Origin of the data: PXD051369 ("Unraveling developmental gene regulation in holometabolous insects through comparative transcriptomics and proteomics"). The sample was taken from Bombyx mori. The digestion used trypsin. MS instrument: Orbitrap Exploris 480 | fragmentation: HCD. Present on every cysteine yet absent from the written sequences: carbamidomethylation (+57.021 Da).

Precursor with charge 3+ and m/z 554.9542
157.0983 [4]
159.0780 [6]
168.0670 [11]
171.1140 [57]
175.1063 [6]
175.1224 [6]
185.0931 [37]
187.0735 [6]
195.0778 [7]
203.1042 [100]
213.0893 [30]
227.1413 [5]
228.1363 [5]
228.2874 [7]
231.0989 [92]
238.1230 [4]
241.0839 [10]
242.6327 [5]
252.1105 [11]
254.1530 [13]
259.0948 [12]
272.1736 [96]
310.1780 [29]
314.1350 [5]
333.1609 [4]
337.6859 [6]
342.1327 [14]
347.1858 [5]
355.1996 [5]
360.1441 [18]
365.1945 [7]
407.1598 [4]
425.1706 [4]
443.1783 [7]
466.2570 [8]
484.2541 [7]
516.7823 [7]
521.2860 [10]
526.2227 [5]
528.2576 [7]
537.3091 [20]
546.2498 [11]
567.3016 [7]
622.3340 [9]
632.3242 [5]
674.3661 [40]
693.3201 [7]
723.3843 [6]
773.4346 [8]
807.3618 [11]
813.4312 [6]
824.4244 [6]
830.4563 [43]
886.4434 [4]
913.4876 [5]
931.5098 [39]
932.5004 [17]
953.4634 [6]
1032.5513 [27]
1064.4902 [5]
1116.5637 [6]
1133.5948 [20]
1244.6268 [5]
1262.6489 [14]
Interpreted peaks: 310.1780 is y2, 537.3091 is y4, 674.3661 is y5, 337.6859 is y5^2, 773.4346 is y6, 830.4563 is y7, 931.5098 is y8, 466.2570 is y8^2, 1032.5513 is y9, 516.7823 is y9^2, 1133.5948 is y10, 567.3016 is y10^2, 1262.6489 is y11, 171.1140 is b2, 813.4312 is y7-NH3, 913.4876 is y8-H2O, 1116.5637 is y10-NH3, 1244.6268 is y11-H2O, 254.1530 is b3-H2O, 342.1327 is int. TEE-H2O, 360.1441 is int. TEE, 365.1945 is int. HNL, 528.2576 is int. HNLY
Top candidate: GITEETTTGVHNLYK (confidence 99%)
Chemical formula: C72H115N19O26
Calculated monoisotopic mass: 1661.8261 Da
Precursor error: +8.8 ppm
Share of listed intensity explained: 40%
Cleavages seen: 10 of 14
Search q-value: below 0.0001
Source protein: Adenosylhomocysteinase (100101173, Q1HPU7)
Taxon: Bombyx mori
Residues the ladder does not order: G1-I2, T3-E4, N12-L13, Y14-K15